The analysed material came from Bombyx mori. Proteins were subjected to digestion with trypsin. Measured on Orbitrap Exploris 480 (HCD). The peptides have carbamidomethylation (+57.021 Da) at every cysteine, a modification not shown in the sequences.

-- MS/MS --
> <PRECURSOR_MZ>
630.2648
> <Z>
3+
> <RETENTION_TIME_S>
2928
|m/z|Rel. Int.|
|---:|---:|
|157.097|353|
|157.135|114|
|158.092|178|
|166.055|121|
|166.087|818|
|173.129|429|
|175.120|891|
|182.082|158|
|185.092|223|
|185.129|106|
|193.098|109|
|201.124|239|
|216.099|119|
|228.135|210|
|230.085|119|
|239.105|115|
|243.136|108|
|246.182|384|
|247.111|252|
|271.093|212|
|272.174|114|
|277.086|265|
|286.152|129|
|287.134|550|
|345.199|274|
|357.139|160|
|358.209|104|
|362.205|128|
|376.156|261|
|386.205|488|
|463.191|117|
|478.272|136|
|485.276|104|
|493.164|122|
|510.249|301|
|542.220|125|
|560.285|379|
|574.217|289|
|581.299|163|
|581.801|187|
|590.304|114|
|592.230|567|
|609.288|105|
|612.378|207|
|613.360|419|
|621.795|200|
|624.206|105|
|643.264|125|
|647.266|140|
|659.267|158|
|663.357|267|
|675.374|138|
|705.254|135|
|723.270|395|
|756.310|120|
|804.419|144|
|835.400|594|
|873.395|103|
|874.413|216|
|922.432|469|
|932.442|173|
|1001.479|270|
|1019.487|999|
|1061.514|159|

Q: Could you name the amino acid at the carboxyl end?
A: Lysine (K)

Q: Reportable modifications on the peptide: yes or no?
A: Yes, the peptide bears oxidation on M2 and oxidation on M7.

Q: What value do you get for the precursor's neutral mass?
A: 1887.773 Da, which is the difference m/z − 1.00728 multiplied by 3.

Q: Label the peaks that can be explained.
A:
246.182  y2+
478.272  y4+
663.357  y6+
835.400  y8+
922.432  y9+
1019.487  y10+
510.249  y10++
247.111  b2+
376.156  b3+
463.191  b4+
592.230  b5+
723.270  b6+
1001.479  y10-H2O+
574.217  b5-H2O+
705.254  b6-H2O+
287.134  int. GQT
357.139  int. PSGD
493.164  int. M[+15.9949]ESE
542.220  int. PSGDGQ

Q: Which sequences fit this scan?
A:
#1 VM[+15.9949]ESEMM[+15.9949]PSGDGQTMVK (0.95)

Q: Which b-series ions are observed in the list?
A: b2, b3, b4, b5 and b6.

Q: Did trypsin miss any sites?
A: None were missed.

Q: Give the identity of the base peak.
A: m/z 1019.487 is y10+: the last 10 residues (PSGDGQTMVK), charge 1+.